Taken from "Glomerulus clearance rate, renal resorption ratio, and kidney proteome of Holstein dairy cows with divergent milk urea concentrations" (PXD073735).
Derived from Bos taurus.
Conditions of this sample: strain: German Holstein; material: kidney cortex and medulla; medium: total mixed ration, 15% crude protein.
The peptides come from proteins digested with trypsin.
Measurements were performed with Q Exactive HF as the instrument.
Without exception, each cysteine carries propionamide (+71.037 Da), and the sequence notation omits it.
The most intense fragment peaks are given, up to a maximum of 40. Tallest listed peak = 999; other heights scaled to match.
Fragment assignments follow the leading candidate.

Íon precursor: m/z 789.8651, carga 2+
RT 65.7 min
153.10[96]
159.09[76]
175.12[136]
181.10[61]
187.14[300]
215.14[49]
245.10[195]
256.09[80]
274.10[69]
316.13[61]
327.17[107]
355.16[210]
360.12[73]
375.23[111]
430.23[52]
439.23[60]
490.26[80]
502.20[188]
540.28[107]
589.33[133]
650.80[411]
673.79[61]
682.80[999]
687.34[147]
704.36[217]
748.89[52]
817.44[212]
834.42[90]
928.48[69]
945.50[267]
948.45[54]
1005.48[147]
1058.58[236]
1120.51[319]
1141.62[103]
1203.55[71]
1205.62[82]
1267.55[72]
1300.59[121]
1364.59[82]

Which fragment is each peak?
y1 = 175.12, y3 = 439.23, y4 = 540.28, y5 = 687.34, y6 = 834.42, y7 = 948.45, y8 = 1005.48, y9 = 1120.51, y10 = 1267.55, y11 = 1364.59, y11++ = 682.80, b2 = 215.14, y11-CH4SO = 1300.59, y11-CH4SO++ = 650.80, y11-H2O++ = 673.79, a2 = 187.14, int(PM(+15.99)) = 245.10, int(PM(+15.99)D) = 360.12

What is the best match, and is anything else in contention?
TIPM(+15.99)DGNFFTYTR (confident, 99%)
Likely also present: EGSVM(+15.99)LQIDVDTVR/2 at m/z 789.39, with b3 = 274.10, y3 = 375.23, y4 = 490.26, y5 = 589.33, y6 = 704.36, y7 = 817.44, y8 = 945.50, y9 = 1058.58, b11 = 1203.55, y10 = 1205.62